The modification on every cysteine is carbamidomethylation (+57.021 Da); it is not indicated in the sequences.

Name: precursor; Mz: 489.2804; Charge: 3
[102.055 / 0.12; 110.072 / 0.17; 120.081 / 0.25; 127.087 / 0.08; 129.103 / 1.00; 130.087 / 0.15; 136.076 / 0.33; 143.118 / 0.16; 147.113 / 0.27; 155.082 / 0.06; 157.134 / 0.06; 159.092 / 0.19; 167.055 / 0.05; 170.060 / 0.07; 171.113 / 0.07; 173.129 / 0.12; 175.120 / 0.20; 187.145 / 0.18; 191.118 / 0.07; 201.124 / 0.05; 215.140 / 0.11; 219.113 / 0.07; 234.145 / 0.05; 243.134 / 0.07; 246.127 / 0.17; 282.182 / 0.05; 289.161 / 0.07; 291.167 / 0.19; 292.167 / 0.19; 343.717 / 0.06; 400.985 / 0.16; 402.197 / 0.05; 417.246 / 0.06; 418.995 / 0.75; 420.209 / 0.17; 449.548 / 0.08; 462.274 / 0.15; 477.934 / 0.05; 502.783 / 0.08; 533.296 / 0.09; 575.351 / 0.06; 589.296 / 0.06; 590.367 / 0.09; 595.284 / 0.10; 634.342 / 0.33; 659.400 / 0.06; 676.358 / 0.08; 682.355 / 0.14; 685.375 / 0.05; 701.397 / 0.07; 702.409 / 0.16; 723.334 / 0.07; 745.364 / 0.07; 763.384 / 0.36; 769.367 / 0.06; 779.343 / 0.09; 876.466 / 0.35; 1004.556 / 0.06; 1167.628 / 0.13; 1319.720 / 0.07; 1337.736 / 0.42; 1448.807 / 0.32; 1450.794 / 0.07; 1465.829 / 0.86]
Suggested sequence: KGIYKLETLEGSK
Match probability: 50%
Runners-up: KGIYKLETIEGSK, 50%
Mass alone cannot separate the I and L versions.
Neutral mass: 1464.819 Da
Peak labels for the first candidate: 102.055 imm E, 129.103 y1-H2O, 130.087 y1-NH3, 136.076 imm Y, 147.113 y1, 234.145 y2, 282.182 b3-NH3, 291.167 y3, 343.717 b6-NH3++, 402.197 y4-H2O, 420.209 y4, 462.274 b4, 502.783 y9++, 533.296 y5, 590.367 b5, 634.342 y6, 763.384 y7, 876.466 y8, 1004.556 y9, 1167.628 y10, 1319.720 b12, 1337.736 y12, 1465.829 precursor

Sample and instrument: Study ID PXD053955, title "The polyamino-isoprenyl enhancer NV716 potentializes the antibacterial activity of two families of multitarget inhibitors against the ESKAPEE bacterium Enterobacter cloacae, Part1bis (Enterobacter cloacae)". Source organism: Enterobacter cloacae. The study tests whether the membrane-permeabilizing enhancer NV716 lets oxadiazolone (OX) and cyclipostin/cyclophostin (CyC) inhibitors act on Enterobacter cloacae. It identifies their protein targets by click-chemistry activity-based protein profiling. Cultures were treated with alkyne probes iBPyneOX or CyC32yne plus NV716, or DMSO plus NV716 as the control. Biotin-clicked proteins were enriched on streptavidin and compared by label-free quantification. Sample details: strain: ATCC 23355; material: cell lysate; extract: streptavidin enrichment of click-labelled proteins. Peptides were generated by digestion with trypsin. The data come from Q Exactive Plus. Multiply charged fragments may be listed at their singly charged m/z, since the data were charge-deconvoluted.